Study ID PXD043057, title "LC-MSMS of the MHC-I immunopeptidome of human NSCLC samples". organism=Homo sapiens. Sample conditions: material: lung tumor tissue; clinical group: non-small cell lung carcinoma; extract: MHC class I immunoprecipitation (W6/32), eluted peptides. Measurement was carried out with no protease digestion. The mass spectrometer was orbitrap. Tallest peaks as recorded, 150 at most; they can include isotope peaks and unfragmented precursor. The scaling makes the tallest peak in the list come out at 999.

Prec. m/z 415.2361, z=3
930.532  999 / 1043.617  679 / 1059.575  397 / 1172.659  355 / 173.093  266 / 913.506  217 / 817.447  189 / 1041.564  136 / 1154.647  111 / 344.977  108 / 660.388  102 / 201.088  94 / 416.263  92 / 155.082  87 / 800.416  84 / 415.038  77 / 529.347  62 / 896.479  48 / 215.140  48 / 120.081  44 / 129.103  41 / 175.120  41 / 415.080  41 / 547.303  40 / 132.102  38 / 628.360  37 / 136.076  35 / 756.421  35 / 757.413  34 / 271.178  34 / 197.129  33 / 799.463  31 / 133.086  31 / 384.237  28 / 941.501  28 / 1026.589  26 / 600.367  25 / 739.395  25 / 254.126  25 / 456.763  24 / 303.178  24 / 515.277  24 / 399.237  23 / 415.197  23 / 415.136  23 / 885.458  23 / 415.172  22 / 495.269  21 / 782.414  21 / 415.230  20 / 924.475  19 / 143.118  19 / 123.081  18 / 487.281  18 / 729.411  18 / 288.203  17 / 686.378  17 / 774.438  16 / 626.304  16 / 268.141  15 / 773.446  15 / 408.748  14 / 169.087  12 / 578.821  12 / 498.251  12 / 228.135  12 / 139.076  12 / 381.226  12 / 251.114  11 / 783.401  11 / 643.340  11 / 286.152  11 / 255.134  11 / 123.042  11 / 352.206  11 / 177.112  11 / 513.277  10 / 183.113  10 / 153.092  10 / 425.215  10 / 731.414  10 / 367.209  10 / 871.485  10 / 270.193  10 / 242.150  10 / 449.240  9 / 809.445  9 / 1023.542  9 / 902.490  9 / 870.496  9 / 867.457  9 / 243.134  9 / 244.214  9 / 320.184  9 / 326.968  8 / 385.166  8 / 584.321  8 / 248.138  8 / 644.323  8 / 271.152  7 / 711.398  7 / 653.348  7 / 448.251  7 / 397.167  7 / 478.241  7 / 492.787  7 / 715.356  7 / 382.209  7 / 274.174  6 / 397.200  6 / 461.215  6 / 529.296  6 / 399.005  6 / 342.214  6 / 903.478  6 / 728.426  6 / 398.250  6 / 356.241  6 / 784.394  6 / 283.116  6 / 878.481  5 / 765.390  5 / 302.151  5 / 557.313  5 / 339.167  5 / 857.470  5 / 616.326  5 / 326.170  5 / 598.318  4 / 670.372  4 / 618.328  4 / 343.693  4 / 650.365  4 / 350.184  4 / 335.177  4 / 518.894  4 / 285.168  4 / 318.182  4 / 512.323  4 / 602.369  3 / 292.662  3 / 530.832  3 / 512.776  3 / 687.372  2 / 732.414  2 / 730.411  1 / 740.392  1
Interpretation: AEINRMIQRL
Probability: 75%
Other candidates: AELNRMIQRL, 20%
Leucine and isoleucine cannot be told apart here.
Peak identities, assuming the first:
132.102 y1
173.093 a2
201.088 b2
215.140 int(EI-CO)
228.135 int(IN)
242.150 int(IQ)
243.134 int(EI)
270.193 y2-H2O
271.152 int(NR)
271.178 y2-NH3
285.168 int(QR)
288.203 y2
292.662 b5 2+
384.237 int(INR)
398.250 y3-H2O
399.237 y3-NH3
408.748 y6 2+
512.323 y4-NH3
513.277 int(EINR)
515.277 int(INRM)
529.296 int(RMIQ)
529.347 y4
584.321 b5
660.388 y5
715.356 b6
799.463 y6-NH3
913.506 y7-NH3
930.532 y7
1026.589 y8-NH3
1043.617 y8
1154.647 y9-H2O
1172.659 y9